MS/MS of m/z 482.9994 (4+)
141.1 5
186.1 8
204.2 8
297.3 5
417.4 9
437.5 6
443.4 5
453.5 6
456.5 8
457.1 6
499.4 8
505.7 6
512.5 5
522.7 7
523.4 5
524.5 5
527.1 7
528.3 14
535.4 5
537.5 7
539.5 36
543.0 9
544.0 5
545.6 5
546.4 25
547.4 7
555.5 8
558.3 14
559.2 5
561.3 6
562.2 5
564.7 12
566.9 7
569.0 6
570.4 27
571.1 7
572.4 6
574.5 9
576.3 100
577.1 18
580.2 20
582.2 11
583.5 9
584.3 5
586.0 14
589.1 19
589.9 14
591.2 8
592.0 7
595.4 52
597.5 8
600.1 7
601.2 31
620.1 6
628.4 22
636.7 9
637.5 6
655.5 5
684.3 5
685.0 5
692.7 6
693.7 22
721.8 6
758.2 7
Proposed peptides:
1. K[Carbamidomethyl]QTENARPSGEKENVGK, probability 35%
2. [Carbamidomethyl]-KQTENARPSGEKENVGK, probability 30%
3. KQTE[Carbamidomethyl]NARPSGEKENVGK, probability 10%
Observed mass: 1927.968 Da
Assigned peaks, assuming the first: 595.4 b16+++; 539.5 y15+++; 601.2 y11++; 546.4 y5; 628.4 b11++; 693.7 y13++; 528.3 y5-H2O; 582.2 y16+++; 636.7 y12++; 417.4 y4; 186.1 y2-H2O; 204.2 y2; 547.4 y5 13C; 535.4 b9++

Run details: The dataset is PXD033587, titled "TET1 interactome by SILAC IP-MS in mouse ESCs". Material from Mus musculus was analysed. Recorded for this sample: material: embryonic stem cells; silac mix: empty vector IP (light) vs Tet1 FLAG IP (heavy). Proteolysis: trypsin. Fragmentation by CID; spectra measured on LTQ Orbitrap Velos. Fragments were measured at unit resolution, so match them within 0.5 m/z.